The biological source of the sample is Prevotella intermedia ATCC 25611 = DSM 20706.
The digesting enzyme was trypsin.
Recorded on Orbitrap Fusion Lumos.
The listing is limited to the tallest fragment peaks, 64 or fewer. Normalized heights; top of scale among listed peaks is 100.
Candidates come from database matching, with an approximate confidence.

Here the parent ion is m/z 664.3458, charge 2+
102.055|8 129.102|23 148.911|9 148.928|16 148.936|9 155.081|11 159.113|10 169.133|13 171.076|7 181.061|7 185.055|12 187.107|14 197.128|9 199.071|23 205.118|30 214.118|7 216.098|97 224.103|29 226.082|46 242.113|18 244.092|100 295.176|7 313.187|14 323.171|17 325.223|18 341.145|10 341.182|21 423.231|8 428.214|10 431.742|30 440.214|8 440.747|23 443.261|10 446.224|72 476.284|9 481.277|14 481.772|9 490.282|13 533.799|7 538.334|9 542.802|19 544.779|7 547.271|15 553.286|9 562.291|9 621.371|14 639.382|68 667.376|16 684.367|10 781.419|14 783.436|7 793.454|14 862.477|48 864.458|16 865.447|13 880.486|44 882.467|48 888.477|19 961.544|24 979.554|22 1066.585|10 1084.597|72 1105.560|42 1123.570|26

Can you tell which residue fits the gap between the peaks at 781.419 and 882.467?
Spacing 101.048 -> threonine (T), residue mass 101.048.

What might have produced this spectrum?
NEPVKVNTPGSVS
Posterior probability: 99%

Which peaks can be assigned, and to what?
{"102.055": "imm. E", "155.081": "int PG", "169.133": "int PV-CO", "187.107": "y2-H2O+", "197.128": "int PV", "205.118": "y2+", "214.118": "int VN", "216.098": "a2+", "224.103": "int PGS-H2O", "226.082": "b2-H2O+", "242.113": "int PGS", "244.092": "b2+", "325.223": "int PVK", "341.145": "b3+", "341.182": "int PGSV", "428.214": "y5-H2O+", "440.214": "b4+", "443.261": "int KVNT", "446.224": "y5+", "533.799": "y11-H2O++", "538.334": "int PVKVN", "542.802": "y11++", "547.271": "y6+", "553.286": "b11-H2O++", "562.291": "b11++", "639.382": "a6+", "667.376": "b6+", "781.419": "b7+", "864.458": "b8-H2O+", "865.447": "b8-NH3+", "882.467": "b8+", "888.477": "y9+", "1066.585": "y11-H2O+", "1084.597": "y11+", "1105.560": "b11-H2O+", "1123.570": "b11+"}

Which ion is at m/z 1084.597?
m/z 1084.597 is assigned as y11+, that is, the last 11 residues (PVKVNTPGSVS), charge 1+.